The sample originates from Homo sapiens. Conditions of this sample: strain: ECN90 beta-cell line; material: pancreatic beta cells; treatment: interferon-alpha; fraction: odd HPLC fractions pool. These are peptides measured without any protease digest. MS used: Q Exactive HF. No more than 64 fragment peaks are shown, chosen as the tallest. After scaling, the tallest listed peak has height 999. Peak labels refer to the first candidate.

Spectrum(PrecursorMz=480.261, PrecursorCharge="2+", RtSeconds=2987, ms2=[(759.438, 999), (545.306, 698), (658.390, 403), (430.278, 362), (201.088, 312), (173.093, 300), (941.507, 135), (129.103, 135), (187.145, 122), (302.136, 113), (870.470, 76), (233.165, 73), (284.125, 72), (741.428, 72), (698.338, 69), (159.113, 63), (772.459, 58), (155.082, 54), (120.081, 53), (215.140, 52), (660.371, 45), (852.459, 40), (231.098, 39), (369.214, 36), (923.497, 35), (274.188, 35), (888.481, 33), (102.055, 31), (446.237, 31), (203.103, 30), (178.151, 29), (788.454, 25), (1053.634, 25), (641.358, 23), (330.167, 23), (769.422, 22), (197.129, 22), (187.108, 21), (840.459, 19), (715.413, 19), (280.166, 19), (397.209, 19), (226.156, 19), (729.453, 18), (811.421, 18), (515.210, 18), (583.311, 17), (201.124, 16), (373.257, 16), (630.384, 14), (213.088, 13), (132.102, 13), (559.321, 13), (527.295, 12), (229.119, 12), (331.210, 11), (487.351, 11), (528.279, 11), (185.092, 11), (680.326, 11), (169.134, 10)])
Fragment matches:
- 274.188: y(2)
- 373.257: y(3)
- 430.278: y(4)
- 545.306: y(5)
- 658.390: y(6)
- 759.438: y(7)
- 888.481: y(8)
- 201.088: b(2)
- 302.136: b(3)
- 527.295: y(5)-H2O
- 528.279: y(5)-NH3
- 641.358: y(6)-NH3
- 741.428: y(7)-H2O
- 870.470: y(8)-H2O
- 284.125: b(3)-H2O
- 397.209: b(4)-H2O
- 173.093: a(2)
- 187.145: internal TL-CO
- 197.129: internal TL-H2O
- 201.124: internal LD-CO
- 203.103: internal ET-CO
- 213.088: internal ET-H2O
- 215.140: internal TL
- 229.119: internal LD
- 231.098: internal ET
- 330.167: internal TLD
- 102.055: E immonium
Leading candidate: AETLDGVRV
ID confidence: firm, 99%
Mods: none; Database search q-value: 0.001; Source protein: 3'-5' exoribonuclease HELZ2 (HELZ2, Q9BYK8); Organism: Homo sapiens; Measured neutral mass: 958.507 Da; Order not shown by the fragments: R8-V9